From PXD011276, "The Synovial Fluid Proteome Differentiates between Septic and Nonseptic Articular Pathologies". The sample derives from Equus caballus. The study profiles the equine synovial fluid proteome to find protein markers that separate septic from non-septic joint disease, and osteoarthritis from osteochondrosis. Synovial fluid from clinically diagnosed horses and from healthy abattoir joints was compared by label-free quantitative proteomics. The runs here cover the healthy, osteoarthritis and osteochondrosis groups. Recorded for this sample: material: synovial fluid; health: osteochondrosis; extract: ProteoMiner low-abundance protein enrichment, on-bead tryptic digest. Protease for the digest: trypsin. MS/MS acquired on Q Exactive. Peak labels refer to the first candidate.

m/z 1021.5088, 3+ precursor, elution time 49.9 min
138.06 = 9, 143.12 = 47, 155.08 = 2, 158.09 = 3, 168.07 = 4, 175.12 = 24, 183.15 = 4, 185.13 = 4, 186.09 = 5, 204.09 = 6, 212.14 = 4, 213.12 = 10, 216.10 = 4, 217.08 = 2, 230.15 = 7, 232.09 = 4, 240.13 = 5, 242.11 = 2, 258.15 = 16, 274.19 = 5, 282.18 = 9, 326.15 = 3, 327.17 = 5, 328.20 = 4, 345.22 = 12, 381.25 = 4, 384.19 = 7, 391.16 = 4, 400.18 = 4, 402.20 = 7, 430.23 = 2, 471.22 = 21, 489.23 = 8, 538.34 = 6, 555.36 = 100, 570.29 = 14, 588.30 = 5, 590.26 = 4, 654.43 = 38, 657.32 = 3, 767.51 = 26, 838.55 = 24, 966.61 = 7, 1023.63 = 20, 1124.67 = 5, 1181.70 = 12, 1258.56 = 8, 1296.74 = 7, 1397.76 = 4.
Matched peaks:
175.12: y1
274.19: y2
345.22: y3
555.36: y5
654.43: y6
767.51: y7
838.55: y8
966.61: y9
1023.63: y10
1124.67: y11
1181.70: y12
1296.74: y13
1397.76: y14
258.15: b2
402.20: b4
489.23: b5
588.30: b6
158.09: y1-NH3
328.20: y3-NH3
538.34: y5-NH3
240.13: b2-H2O
327.17: b3-H2O
384.19: b4-H2O
471.22: b5-H2O
570.29: b6-H2O
657.32: b7-H2O
143.12: a1
230.15: a2
185.13: internal AI
186.09: internal GQ
216.10: internal NT
217.08: internal SE
232.09: internal SSG
282.18: internal PIA
381.25: internal AIVP
391.16: internal NFE
Candidate sequences:
#1 [Carbamidomethyl]-LSSGSVSETQNFEQNTDGTGQAIVPIAVR	75%
Precursor neutral mass: 3061.505 Da